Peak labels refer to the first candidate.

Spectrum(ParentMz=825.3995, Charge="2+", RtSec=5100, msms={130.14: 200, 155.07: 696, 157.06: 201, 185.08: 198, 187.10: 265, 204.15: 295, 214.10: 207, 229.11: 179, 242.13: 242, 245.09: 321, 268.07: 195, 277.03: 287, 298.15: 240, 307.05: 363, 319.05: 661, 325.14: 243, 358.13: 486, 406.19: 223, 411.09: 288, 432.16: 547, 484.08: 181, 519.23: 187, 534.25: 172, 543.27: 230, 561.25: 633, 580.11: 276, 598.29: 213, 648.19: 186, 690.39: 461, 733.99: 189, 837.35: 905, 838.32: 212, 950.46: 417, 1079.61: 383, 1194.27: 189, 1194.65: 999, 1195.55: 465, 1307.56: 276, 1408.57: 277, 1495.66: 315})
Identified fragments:
1194.65 → y9
837.35 → y6
155.07 → b2
319.05 → y2
561.25 → y4
432.16 → y3
1195.55 → y9 13C
690.39 → y5
950.46 → y7
1079.61 → y8
1495.66 → y12
204.15 → y1
1408.57 → y11
1307.56 → y10
187.10 → y1-NH3
325.14 → b4-H2O
242.13 → b3
543.27 → a6 or y4-H2O
838.32 → y6 13C
214.10 → a3
Best candidate: GPSTLDELFEELDK(cam) - 45%; or GPSTLDELFEELD(cam)K - 30%
Measured neutral mass: 1648.784 Da

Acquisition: Cleavage enzyme: trypsin. Method used for fragmentation: HCD. Expect fragment mass errors of up to 0.5 m/z.